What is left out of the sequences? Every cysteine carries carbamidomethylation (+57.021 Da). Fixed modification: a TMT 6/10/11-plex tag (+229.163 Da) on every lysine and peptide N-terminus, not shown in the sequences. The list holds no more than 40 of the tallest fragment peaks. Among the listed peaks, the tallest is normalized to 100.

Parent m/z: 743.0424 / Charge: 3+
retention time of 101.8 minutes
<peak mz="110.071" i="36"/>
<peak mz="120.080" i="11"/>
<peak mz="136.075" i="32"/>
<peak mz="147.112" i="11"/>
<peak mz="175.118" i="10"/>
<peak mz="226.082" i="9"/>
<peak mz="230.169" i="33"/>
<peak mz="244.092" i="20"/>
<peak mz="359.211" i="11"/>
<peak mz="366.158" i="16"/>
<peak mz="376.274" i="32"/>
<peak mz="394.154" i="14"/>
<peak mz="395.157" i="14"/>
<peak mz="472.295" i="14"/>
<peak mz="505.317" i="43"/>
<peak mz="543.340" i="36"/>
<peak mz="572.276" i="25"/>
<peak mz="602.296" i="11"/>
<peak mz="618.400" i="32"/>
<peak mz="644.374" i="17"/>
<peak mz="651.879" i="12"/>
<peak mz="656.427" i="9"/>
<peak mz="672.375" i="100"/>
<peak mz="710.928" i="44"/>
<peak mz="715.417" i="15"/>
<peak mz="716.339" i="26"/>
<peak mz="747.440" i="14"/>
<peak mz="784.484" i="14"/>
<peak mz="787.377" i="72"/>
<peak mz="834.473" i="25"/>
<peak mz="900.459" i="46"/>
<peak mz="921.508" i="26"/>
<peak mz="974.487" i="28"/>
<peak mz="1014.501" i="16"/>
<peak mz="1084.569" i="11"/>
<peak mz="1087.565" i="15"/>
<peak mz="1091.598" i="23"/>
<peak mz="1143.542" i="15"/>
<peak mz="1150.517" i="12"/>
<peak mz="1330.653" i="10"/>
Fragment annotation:
b5: 787.377
b6: 900.459
y2: 505.317
cleaved tag: 230.169
y3: 618.400
imm(Y): 136.075
y1: 376.274
y6: 921.508
b4: 716.339
y5: 834.473
NE internal: 244.092
b7: 1014.501
b8: 1143.542
y4: 747.440
b1: 359.211
b3: 602.296
y7: 1084.569
NE-H2O internal: 226.082
Rank 1: ENENAINEYSSELEK (99%)
Mods: only the fixed ones
Molecular formula: C89[13C]8H153N21[15N]2O36
Calculated mass: 2226.1058 Da
Error: -0.2 ppm
Matched intensity: 49%
Backbone bonds with an ion: 13 of 14
Protein match: Fibrinogen beta chain (FGB, A0ABI7Z0Z5)
Location: 204-218

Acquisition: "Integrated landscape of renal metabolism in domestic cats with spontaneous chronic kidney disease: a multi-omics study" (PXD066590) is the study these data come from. Sample from Felis catus. The digest was prepared with trypsin. The experiment used Orbitrap Fusion Lumos as its mass spectrometer.